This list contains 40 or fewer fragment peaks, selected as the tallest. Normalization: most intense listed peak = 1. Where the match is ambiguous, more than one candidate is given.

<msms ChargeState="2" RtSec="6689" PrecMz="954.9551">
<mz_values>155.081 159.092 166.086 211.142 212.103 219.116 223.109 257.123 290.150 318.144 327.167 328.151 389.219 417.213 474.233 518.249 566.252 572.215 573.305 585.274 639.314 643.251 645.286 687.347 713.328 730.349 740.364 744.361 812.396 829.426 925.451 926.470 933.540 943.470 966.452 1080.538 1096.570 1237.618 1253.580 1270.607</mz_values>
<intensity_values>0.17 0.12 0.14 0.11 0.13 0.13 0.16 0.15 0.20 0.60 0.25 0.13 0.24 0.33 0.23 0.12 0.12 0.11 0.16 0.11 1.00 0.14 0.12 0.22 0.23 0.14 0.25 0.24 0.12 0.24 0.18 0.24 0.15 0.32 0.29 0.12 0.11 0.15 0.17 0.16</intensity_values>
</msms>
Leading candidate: QQPTQFVNPETPGYVGF (prob. 99%)
Monoisotopic mass: 1907.9054 Da
Error: -5.1 ppm
Matched intensity: 72%
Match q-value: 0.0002
Observed mass: 1907.896 Da
Termini: one end was not made by the enzyme
Order not fixed by the main ion series: P3-F6, P9-E10, P12-V15
Fragment ions:
m/z 155.081: internal PG
m/z 166.086: y1
m/z 212.103: internal NP
m/z 223.109: y2
m/z 257.123: b2
m/z 318.144: internal PGY
m/z 327.167: internal QPT
m/z 328.151: internal PET
m/z 417.213: internal PGYV
m/z 474.233: internal PTQF
m/z 566.252: b5-NH3
m/z 573.305: internal PTQFV
m/z 639.314: y6
m/z 645.286: internal PETPGY
m/z 687.347: internal PTQFVN
m/z 713.328: b6-NH3
m/z 730.349: b6
m/z 740.364: y7
m/z 812.396: b7-NH3
m/z 829.426: b7
m/z 925.451: b8-H2O
m/z 943.470: b8
m/z 966.452: y9
m/z 1253.580: b11-NH3
m/z 1270.607: b11

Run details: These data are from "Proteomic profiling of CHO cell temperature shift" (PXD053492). Biological source: Cricetulus griseus. The study asks how lowering culture temperature changes the proteome of a monoclonal antibody-producing CHO-K1 cell line. Shake-flask cultures were grown at 37 °C, and after 48 h some flasks were shifted to 31 °C while the others stayed at 37 °C. Cells were sampled for label-free LC-MS/MS proteomics. Experimental condition: strain: CHO-K1 (monoclonal antibody producing); material: cells; medium: SFM-II; treatment: 37 °C (no shift). Enzyme used for proteolysis: trypsin. Fragmentation by HCD; spectra measured on Orbitrap Eclipse.